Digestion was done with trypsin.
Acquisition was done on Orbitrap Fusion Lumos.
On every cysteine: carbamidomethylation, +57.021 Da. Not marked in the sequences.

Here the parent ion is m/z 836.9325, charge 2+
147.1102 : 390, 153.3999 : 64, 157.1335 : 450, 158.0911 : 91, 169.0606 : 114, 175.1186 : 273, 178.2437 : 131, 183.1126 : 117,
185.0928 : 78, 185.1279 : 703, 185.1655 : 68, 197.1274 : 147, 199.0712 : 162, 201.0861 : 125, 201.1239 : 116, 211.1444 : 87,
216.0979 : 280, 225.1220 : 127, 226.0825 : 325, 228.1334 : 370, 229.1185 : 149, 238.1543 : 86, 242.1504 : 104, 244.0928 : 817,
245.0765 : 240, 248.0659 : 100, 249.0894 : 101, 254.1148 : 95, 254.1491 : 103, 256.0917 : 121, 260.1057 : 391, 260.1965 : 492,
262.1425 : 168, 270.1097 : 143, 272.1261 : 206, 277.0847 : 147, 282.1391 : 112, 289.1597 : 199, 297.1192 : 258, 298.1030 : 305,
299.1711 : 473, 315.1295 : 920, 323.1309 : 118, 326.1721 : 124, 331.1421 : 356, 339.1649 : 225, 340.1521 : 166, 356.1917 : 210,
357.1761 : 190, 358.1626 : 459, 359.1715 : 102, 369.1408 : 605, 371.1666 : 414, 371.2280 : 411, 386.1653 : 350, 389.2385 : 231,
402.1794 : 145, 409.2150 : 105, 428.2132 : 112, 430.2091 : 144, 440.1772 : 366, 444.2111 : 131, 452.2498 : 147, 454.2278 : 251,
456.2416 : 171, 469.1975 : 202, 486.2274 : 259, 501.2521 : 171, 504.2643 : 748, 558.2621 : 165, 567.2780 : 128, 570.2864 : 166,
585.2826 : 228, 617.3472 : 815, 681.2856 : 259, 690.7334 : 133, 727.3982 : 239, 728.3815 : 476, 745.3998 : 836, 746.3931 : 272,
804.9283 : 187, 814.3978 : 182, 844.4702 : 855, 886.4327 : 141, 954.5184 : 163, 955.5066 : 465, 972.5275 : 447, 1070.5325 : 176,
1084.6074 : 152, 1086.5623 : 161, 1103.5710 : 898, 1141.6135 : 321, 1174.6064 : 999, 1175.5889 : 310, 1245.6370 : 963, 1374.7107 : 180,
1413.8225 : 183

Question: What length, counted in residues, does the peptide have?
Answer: 15 amino acid residues.

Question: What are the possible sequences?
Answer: LANEAAMQVQLDELK
Conf.: 99%

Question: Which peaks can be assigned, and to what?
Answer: 147.1102 is y1; 157.1335 is a2; 185.1279 is b2; 201.0861 is int(EA); 201.1239 is int(LD-CO); 216.0979 is int(NE-CO); 226.0825 is int(NE-H2O); 228.1334 is int(QV); 229.1185 is int(LD); 242.1504 is int(QL); 244.0928 is int(NE); 245.0765 is int(DE); 260.1057 is int(MQ); 260.1965 is y2; 297.1192 is int(ANE-H2O); 299.1711 is b3; 315.1295 is int(ANE); 331.1421 is int(AMQ); 356.1917 is int(QVQ); 357.1761 is int(QLD); 359.1715 is int(MQV); 371.2280 is y3-H2O; 386.1653 is int(ANEA); 389.2385 is y3; 402.1794 is int(AAMQ); 428.2132 is b4; 430.2091 is int(AMQV); 456.2416 is int(VQLD); 504.2643 is y4; 570.2864 is b6; 617.3472 is y5; 727.3982 is y6-H2O; 728.3815 is y6-NH3; 745.3998 is y6; 844.4702 is y7; 954.5184 is y8-H2O; 955.5066 is y8-NH3; 972.5275 is y8; 1086.5623 is y9-NH3; 1103.5710 is y9; 1174.6064 is y10; 1245.6370 is y11; 1374.7107 is y12

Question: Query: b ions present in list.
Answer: b2, b3, b4 and b6.

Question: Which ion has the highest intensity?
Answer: The peak at m/z 1174.6064 belongs to y10, i.e. the last 10 residues (AMQVQLDELK), charge 1+.

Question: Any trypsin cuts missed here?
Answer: No missed sites.